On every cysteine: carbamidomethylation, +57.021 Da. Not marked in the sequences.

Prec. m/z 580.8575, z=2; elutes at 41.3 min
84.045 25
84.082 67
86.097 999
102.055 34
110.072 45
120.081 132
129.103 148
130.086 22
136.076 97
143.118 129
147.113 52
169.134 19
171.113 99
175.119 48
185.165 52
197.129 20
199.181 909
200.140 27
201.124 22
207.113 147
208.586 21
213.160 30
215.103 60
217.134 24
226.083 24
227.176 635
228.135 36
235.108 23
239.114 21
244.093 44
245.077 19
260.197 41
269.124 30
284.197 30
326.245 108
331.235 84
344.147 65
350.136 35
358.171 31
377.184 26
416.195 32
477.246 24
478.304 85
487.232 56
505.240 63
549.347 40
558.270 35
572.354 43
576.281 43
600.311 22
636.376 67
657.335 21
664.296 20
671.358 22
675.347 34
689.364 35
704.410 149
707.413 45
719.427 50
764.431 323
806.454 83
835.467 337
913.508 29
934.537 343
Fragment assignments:
- Imm-L/I, 86.10
- a2, 199.18
- b2, 227.18
- y10, 934.54
- y9, 835.47
- y8, 764.43
- y1-H2O, 129.10
- Imm-F, 120.08
- internal-VA-CO, 143.12
- b3, 326.25
- internal-VA, 171.11
- y4, 478.30
- y3, 331.24
- Imm-K-NH3, 84.08
- y6, 636.38
- y1, 147.11
- internal-IV-CO, 185.17
- y7, 707.41
- y2, 260.20
- internal-VAG, 228.14
- internal-IVA, 284.20
- internal-IV, 213.16
- internal-ASAF, 377.18
- y1-NH3, 130.09
Best hit: LIVAGASAFALK
How sure: high
Modifications: none; Elemental formula: C55H93N13O14; Monoisotopic mass: 1159.6965 Da; Error: +3.4 ppm; Share of listed intensity explained: 74%; Bond coverage: 9 of 11

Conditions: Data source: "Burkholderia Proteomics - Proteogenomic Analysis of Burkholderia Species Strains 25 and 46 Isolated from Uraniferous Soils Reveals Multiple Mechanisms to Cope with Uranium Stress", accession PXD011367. The analysed material came from Burkholderia sp. H5.7(2011). Sample conditions: strain: SRS-46; genome: SAMN08567954; material: cells; treatment: untreated (no uranium); dose: 0 µM uranium; time: 1 day; medium: 4 M medium with 0.04% yeast extract. Peptides were generated by digestion with trypsin. What were the spectra measured on? Q Exactive.